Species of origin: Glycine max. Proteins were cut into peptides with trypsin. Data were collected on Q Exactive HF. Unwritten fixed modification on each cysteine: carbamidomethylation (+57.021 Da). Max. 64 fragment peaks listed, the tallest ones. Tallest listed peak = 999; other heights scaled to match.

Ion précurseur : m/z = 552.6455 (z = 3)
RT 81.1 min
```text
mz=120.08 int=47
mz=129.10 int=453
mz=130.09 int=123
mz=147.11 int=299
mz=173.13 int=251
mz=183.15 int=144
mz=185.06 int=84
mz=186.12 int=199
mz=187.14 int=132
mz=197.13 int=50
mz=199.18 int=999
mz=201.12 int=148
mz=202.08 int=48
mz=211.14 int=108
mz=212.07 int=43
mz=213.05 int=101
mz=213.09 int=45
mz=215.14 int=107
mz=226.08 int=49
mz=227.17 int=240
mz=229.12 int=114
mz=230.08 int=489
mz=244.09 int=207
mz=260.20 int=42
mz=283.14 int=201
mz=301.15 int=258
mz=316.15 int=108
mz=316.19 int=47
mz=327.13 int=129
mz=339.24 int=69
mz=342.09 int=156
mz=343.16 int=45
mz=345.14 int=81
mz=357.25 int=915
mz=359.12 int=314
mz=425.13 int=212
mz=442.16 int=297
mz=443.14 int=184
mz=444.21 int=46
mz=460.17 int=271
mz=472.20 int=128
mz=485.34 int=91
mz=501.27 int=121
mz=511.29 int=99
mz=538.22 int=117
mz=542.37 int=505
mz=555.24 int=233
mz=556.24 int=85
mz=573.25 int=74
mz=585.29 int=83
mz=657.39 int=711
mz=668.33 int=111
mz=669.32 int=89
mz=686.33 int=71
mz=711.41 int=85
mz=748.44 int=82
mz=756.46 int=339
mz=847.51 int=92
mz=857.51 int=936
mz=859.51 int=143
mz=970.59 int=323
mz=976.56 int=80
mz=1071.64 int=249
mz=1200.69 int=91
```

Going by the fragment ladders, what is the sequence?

The neutral mass is 1654.915 Da for the 3+ precursor at m/z 552.6455.

The y ions, taken from the C-terminus, build up from water plus a proton (19.018):
y1 147.11: +128.09 = K
y2 260.20: +113.09 = L/I
y3 357.25: +97.05 = P
y4 485.34: +128.09 = K
y5 542.37: +57.03 = G
y6 657.39: +115.02 = D
y7 756.46: +99.07 = V
y8 857.51: +101.05 = T
y9 970.59: +113.08 = L/I
y10 1071.64: +101.05 = T
y11 1200.69: +129.05 = E
Last y ion to MH+: 455.23 = unidentified residues

From the N-terminus, the b series, with one proton (1.007) as its origin:
b2 227.17: +226.16 = perhaps L/I + L/I
b 585.29: +358.12 = unidentified residues
b 686.33: +101.04 = T

From b 227.17, y 1200.69 and the neutral mass: 229.07 = a gap that could be D + N

Sequence with mass gaps: [226.16][229.07]ETLTVDGKPLK. Any L could be I.

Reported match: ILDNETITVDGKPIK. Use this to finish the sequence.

226.16: IL, 226.168 by calculation
229.07: DN, 229.070 by calculation
Whole peptide: calculated 1654.914 Da, measured 1654.915.

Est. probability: 99%
Matched peaks: y_1-H2O 129.10; y_1-NH3 130.09; y_1 147.11; int. TV-CO 173.13; int. PI-CO 183.15; int. GK 186.12; int. TI-CO 187.14; int. TI-H2O 197.13; a_2 199.18; int. TV 201.12; int. DN-CO 202.08; int. PI 211.14; int. TI 215.14; int. NE-H2O 226.08; b_2 227.17; int. LD 229.12; int. DN 230.08; int. NE 244.09; y_2 260.20; int. DGK 301.15; int. TVD 316.15; int. TIT 316.19; int. NET-H2O 327.13; y_3-H2O 339.24; int. LDN 343.16; int. NET 345.14; y_3 357.25; int. DNE 359.12; int. DNET 460.17; int. LDNE 472.20; y_4 485.34; y_5 542.37; b_5 585.29; y_6 657.39; b_6-H2O 668.33; b_6 686.33; y_7 756.46; y_8 857.51; y_9 970.59; y_10 1071.64; y_11 1200.69